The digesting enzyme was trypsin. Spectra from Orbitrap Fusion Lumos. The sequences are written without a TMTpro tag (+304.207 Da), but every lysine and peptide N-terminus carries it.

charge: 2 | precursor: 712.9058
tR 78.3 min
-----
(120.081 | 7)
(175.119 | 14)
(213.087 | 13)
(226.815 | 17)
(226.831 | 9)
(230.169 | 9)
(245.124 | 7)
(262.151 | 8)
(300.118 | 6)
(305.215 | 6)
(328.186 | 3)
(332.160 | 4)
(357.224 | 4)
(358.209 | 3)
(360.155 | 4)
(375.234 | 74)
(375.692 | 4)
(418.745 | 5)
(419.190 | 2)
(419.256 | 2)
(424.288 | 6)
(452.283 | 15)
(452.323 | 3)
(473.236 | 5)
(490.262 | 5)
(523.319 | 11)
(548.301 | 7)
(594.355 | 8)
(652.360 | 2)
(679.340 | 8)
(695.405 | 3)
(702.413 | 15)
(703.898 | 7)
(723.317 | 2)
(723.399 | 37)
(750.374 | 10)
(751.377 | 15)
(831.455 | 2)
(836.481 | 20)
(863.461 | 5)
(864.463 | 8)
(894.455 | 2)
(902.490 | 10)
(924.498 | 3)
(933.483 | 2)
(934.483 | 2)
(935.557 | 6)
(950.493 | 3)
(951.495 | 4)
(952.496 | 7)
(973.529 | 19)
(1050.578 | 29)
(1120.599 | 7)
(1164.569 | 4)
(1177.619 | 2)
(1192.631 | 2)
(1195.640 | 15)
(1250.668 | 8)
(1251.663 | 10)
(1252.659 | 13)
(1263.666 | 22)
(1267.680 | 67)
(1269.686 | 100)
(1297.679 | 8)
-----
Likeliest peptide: FAAEIVDISR - 99%
Mods: only the fixed ones | Neutral mass: 1423.797 Da
What each peak is:
-----
(120.081 | 7) (imm F)
(175.119 | 14) (y1)
(213.087 | 13) (?)
(226.815 | 17) (?)
(226.831 | 9) (?)
(230.169 | 9) (?)
(245.124 | 7) (y2-NH3)
(262.151 | 8) (y2)
(300.118 | 6) (?)
(305.215 | 6) (intact tag)
(328.186 | 3) (int. IVD)
(332.160 | 4) (?)
(357.224 | 4) (y3-H2O)
(358.209 | 3) (y3-NH3)
(360.155 | 4) (?)
(375.234 | 74) (y3)
(375.692 | 4) (?)
(418.745 | 5) (?)
(419.190 | 2) (?)
(419.256 | 2) (?)
(424.288 | 6) (a1)
(452.283 | 15) (b1)
(452.323 | 3) (?)
(473.236 | 5) (y4-NH3)
(490.262 | 5) (y4)
(523.319 | 11) (b2)
(548.301 | 7) (?)
(594.355 | 8) (b3)
(652.360 | 2) (?)
(679.340 | 8) (?)
(695.405 | 3) (a4)
(702.413 | 15) (y6)
(703.898 | 7) (prec-H2O++)
(723.317 | 2) (?)
(723.399 | 37) (b4)
(750.374 | 10) (?)
(751.377 | 15) (?)
(831.455 | 2) (y7)
(836.481 | 20) (b5)
(863.461 | 5) (?)
(864.463 | 8) (?)
(894.455 | 2) (?)
(902.490 | 10) (y8)
(924.498 | 3) (?)
(933.483 | 2) (?)
(934.483 | 2) (?)
(935.557 | 6) (b6)
(950.493 | 3) (?)
(951.495 | 4) (?)
(952.496 | 7) (?)
(973.529 | 19) (y9)
(1050.578 | 29) (b7)
(1120.599 | 7) (?)
(1164.569 | 4) (?)
(1177.619 | 2) (?)
(1192.631 | 2) (?)
(1195.640 | 15) (?)
(1250.668 | 8) (?)
(1251.663 | 10) (?)
(1252.659 | 13) (?)
(1263.666 | 22) (?)
(1267.680 | 67) (?)
(1269.686 | 100) (?)
(1297.679 | 8) (?)
-----